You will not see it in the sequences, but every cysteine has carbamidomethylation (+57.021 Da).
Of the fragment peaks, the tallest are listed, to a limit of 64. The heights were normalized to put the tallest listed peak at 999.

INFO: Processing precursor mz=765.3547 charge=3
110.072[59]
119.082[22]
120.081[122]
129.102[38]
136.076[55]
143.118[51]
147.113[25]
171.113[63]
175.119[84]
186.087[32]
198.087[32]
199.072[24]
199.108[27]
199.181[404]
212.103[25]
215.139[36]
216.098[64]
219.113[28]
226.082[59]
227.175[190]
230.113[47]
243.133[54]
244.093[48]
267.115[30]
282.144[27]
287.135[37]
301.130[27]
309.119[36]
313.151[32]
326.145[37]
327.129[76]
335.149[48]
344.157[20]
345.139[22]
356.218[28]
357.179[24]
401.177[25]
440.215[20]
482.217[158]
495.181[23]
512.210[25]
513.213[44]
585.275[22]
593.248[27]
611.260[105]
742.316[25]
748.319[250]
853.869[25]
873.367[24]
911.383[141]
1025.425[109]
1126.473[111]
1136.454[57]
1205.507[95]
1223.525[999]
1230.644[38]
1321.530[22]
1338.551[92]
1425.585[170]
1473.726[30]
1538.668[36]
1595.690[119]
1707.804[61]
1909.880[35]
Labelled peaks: 175.119 is y1 +R; 335.149 is y2 +C; 482.217 is y3 +F; 611.260 is y4 +E; 748.319 is y5 +H; 911.383 is y6 +Y; 1025.425 is y7 +N; 513.213 is y7^2; 1126.473 is y8 +T; 1223.525 is y9 +P; 1338.551 is y10 +D; 1425.585 is y11 +S; 1538.668 is y12 +L; 1595.690 is y13 +G; 227.175 is b2 +IL; 356.218 is b3 +E; 593.248 is y4-H2O; 1205.507 is y9-H2O; 1321.530 is y10-NH3; 853.869 is y14-NH3^2; 199.181 is a2; 143.118 is int. GL-CO; 171.113 is int. GL; 186.087 is int. QG; 198.087 is int. NT-H2O; 199.108 is int. PT; 212.103 is int. TQ-H2O; 215.139 is int. LE-CO; 216.098 is int. NT; 226.082 is int. EN-H2O; 230.113 is int. TQ; 243.133 is int. LE; 244.093 is int. EN; 287.135 is int. TQG; 301.130 is int. YH; 313.151 is int. PTN; 326.145 is int. NTQ-H2O; 327.129 is int. ENT-H2O; 344.157 is int. NTQ; 345.139 is int. ENT; 357.179 is int. LEN; 401.177 is int. NTQG; 742.316 is int. PTNYHE; 110.072 is H immonium; 120.081 is F immonium; 136.076 is Y immonium
ID: ILENTQGLSDPTNYHEFCR [99%]
Formula: C98H148N28O34S
Mass error: -0.5 ppm
Bonds covered: 15 of 18
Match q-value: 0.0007

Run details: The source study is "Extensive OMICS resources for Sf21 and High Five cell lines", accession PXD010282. The study covers Spodoptera frugiperda and Trichoplusia ni. Conditions of this sample: strain: Sf21; material: cells; extract: tryptic peptides, high pH reversed-phase prefractionated; method: MaxQuant Andromeda peak list, HCD FTMS. Digestion of the proteins employed trypsin. Fragments with a clear isotope pattern were recalculated as singly charged ions.